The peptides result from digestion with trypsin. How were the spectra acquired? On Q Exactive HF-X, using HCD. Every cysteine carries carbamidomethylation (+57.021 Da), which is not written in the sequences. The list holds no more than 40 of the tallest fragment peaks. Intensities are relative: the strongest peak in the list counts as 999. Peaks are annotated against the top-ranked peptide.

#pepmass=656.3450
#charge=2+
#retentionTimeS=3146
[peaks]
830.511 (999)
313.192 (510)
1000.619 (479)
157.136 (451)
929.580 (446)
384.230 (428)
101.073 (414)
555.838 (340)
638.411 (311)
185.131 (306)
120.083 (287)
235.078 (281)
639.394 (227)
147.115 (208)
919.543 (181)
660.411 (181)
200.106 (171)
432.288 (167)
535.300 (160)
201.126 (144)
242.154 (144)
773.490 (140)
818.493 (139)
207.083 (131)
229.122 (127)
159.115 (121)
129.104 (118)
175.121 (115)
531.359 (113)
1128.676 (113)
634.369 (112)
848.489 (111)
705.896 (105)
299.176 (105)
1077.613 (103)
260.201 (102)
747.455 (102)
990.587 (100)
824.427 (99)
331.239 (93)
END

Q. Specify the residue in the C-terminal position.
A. Lysine (K)

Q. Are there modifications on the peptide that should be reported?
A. Yes. To be listed: oxidation on M1.

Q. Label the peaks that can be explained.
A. b2 = 235.08 | y1 = 147.12 | y9 = 919.54 | y5 = 535.30 | y8 = 818.49 | a2 = 207.08 | y1-H2O = 129.10 | y6 = 634.37 | y11 = 1077.61 | y2 = 260.20 | y7 = 747.46 | y10 = 990.59

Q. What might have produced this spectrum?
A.
1) M[+15.9949]SSATALVGSMLK (very strong, 99%)
Looks chimeric with: ALQAVGLEVTAIK, 2+, precursor 656.91. Ions: b2 = 185.13 | b3 = 313.19 | y3 = 331.24 | b4 = 384.23 | y4 = 432.29 | y5 = 531.36 | y7 = 773.49 | y8 = 830.51 | y9 = 929.58 | y10 = 1000.62 | y11 = 1128.68